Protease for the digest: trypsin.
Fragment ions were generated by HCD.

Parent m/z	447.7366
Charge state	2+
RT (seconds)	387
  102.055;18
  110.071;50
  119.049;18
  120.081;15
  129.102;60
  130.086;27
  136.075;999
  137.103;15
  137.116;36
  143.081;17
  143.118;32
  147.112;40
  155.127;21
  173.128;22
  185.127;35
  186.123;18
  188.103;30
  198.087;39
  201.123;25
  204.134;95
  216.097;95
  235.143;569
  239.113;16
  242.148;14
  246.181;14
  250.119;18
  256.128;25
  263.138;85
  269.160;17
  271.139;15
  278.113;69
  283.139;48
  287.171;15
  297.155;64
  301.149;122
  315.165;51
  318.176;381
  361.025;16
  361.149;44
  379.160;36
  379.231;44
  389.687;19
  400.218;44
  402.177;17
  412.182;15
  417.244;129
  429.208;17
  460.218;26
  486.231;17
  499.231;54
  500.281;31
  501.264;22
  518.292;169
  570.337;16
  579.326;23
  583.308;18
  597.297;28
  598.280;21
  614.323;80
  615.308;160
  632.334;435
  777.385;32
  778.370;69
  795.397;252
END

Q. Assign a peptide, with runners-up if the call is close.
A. VYNTVNGK - 0.99

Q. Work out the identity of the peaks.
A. y1 at 147.112; y2 at 204.134; y3 at 318.176; y4 at 417.244; y5 at 518.292; y6 at 632.334; y7 at 795.397; b2 at 263.138; y1-H2O at 129.102; y1-NH3 at 130.086; y2-H2O at 186.123; y3-NH3 at 301.149; y4-NH3 at 400.218; y5-H2O at 500.281; y5-NH3 at 501.264; y6-H2O at 614.323; y6-NH3 at 615.308; y7-H2O at 777.385; y7-NH3 at 778.370; y7-NH3²⁺ at 389.687; b4-H2O at 460.218; a2 at 235.143; TV-CO internal at 173.128; NT-CO internal at 188.103; NT-H2O internal at 198.087; TV internal at 201.123; NT internal at 216.097; YN-CO internal at 250.119; VNG internal at 271.139; YN internal at 278.113; NTV-H2O internal at 297.155; NTV internal at 315.165; YNT-H2O internal at 361.149; YNT internal at 379.160; NTVN internal at 429.208; immonium Y at 136.075

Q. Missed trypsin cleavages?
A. None present.

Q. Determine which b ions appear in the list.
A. b2.

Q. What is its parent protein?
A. WD repeat-containing protein 62 (WDR62, O43379), residues 654 to 661.

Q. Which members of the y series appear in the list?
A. y1, y2, y3, y4, y5, y6 and y7.